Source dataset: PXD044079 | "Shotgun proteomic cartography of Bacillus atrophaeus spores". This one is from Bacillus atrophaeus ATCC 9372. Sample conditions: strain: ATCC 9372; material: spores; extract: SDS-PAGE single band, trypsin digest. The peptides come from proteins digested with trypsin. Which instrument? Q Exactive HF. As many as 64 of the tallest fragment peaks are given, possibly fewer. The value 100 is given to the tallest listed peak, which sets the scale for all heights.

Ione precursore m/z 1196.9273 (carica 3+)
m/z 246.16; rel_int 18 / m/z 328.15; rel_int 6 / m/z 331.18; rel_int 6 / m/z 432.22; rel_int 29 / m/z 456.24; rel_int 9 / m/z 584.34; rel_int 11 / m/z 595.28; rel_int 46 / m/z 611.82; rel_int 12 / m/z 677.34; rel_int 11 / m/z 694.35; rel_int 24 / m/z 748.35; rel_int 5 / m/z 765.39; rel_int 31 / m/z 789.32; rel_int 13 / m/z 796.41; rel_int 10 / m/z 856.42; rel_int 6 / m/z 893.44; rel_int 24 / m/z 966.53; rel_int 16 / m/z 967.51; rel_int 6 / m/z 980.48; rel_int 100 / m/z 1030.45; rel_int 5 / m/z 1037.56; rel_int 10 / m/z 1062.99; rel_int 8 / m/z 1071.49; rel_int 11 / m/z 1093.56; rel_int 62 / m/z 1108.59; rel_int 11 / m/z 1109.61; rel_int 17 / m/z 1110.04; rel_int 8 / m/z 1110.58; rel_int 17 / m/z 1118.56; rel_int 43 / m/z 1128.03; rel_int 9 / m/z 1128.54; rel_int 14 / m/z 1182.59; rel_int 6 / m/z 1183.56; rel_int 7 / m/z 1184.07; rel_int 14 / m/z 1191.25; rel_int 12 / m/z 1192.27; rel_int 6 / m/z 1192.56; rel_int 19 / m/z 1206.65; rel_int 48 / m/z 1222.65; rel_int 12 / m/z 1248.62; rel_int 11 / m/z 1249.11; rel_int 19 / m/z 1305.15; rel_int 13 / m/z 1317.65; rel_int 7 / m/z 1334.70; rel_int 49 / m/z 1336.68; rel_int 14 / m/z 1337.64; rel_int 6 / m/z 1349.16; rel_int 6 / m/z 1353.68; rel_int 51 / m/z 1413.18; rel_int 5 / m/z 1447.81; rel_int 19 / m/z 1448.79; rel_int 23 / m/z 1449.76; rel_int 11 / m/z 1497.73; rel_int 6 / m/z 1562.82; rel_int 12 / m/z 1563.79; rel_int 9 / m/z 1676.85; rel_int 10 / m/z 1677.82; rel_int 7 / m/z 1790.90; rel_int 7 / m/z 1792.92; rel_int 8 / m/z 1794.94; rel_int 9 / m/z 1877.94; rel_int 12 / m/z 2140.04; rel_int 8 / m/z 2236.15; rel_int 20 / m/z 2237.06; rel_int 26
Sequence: TPEKKPDAVAANMPGGFSNNDIQLLSQAVYGEAR
Est. probability: 99%
Modified residues: none
Chemical formula: C155H246N44O52S
Precursor mass error: -2.2 ppm
Matched intensity: 76%
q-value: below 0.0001
From protein: Spore cortex-lytic enzyme (BATR1942_09345, A0ABM5LYN7)
Observed mass: 3587.760 Da
Order not shown by the fragments: T1-E3, P6-D7, A8-V9, P14-F17, G31-E32, A33-R34
Annotated peaks:
m/z 246.16; rel_int 18; ion y2 / m/z 328.15; rel_int 6; ion b3 / m/z 331.18; rel_int 6; ion none / m/z 432.22; rel_int 29; ion y4 / m/z 456.24; rel_int 9; ion b4 / m/z 584.34; rel_int 11; ion b5 / m/z 595.28; rel_int 46; ion y5 / m/z 611.82; rel_int 12; ion b12^2 / m/z 677.34; rel_int 11; ion b13^2 / m/z 694.35; rel_int 24; ion y6 / m/z 748.35; rel_int 5; ion none / m/z 765.39; rel_int 31; ion y7 / m/z 789.32; rel_int 13; ion none / m/z 796.41; rel_int 10; ion b7 / m/z 856.42; rel_int 6; ion b17^2 / m/z 893.44; rel_int 24; ion y8 / m/z 966.53; rel_int 16; ion b9 / m/z 967.51; rel_int 6; ion none / m/z 980.48; rel_int 100; ion y9 / m/z 1030.45; rel_int 5; ion none / m/z 1037.56; rel_int 10; ion b10 / m/z 1062.99; rel_int 8; ion b21-NH3^2 / m/z 1071.49; rel_int 11; ion b21^2 / m/z 1093.56; rel_int 62; ion y10 / m/z 1108.59; rel_int 11; ion b11 / m/z 1109.61; rel_int 17; ion none / m/z 1110.04; rel_int 8; ion y21-NH3^2 / m/z 1110.58; rel_int 17; ion none / m/z 1118.56; rel_int 43; ion y21^2 / m/z 1128.03; rel_int 9; ion b22^2 / m/z 1128.54; rel_int 14; ion b22^2 M+1 / m/z 1182.59; rel_int 6; ion none / m/z 1183.56; rel_int 7; ion b23-NH3^2 / m/z 1184.07; rel_int 14; ion y22^2 / m/z 1191.25; rel_int 12; ion parent-NH3^3 / m/z 1192.27; rel_int 6; ion none / m/z 1192.56; rel_int 19; ion none / m/z 1206.65; rel_int 48; ion y11 / m/z 1222.65; rel_int 12; ion b12 / m/z 1248.62; rel_int 11; ion b24^2 / m/z 1249.11; rel_int 19; ion b24^2 M+1 / m/z 1305.15; rel_int 13; ion b25^2 / m/z 1317.65; rel_int 7; ion none / m/z 1334.70; rel_int 49; ion y12 / m/z 1336.68; rel_int 14; ion none / m/z 1337.64; rel_int 6; ion none / m/z 1349.16; rel_int 6; ion none / m/z 1353.68; rel_int 51; ion b13 / m/z 1413.18; rel_int 5; ion none / m/z 1447.81; rel_int 19; ion none / m/z 1448.79; rel_int 23; ion none / m/z 1449.76; rel_int 11; ion none / m/z 1497.73; rel_int 6; ion none / m/z 1562.82; rel_int 12; ion y14 / m/z 1563.79; rel_int 9; ion none / m/z 1676.85; rel_int 10; ion y15 / m/z 1677.82; rel_int 7; ion none / m/z 1790.90; rel_int 7; ion y16 / m/z 1792.92; rel_int 8; ion none / m/z 1794.94; rel_int 9; ion none / m/z 1877.94; rel_int 12; ion y17 / m/z 2140.04; rel_int 8; ion none / m/z 2236.15; rel_int 20; ion none / m/z 2237.06; rel_int 26; ion b22-H2O